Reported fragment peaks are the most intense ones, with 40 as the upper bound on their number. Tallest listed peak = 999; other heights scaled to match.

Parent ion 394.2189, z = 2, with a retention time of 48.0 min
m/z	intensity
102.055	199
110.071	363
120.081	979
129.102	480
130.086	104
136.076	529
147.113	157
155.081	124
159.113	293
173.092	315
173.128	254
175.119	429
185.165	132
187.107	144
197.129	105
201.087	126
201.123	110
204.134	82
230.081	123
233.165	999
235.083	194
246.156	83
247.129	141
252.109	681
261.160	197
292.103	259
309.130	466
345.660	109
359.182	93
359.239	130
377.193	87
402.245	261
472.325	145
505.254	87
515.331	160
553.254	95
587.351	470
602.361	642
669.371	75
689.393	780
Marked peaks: 175.119 [y1] | 246.156 [y2] | 359.239 [y3] | 472.325 [y4] | 587.351 [y5] | 201.087 [b2] | 173.092 [a2]
Likeliest peptide: AQ(deam)DILAR - firm
Calculated monoisotopic mass: 786.4236 Da | Mass error: -0.4 ppm | Explained intensity: 15% | Bonds covered: 5 of 6 | Source protein: Sodium/potassium-transporting ATPase subunit alpha-2 (Atp1a2, Q6PIE5) | Order not fixed by the main ion series: A1-Q2

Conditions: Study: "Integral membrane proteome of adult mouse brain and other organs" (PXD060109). The sample was obtained from Mus musculus. Sample details: genotype: wild type; material: forebrain; extract: integral membrane fraction (carbonate-extracted); time: adult. The protease used was trypsin.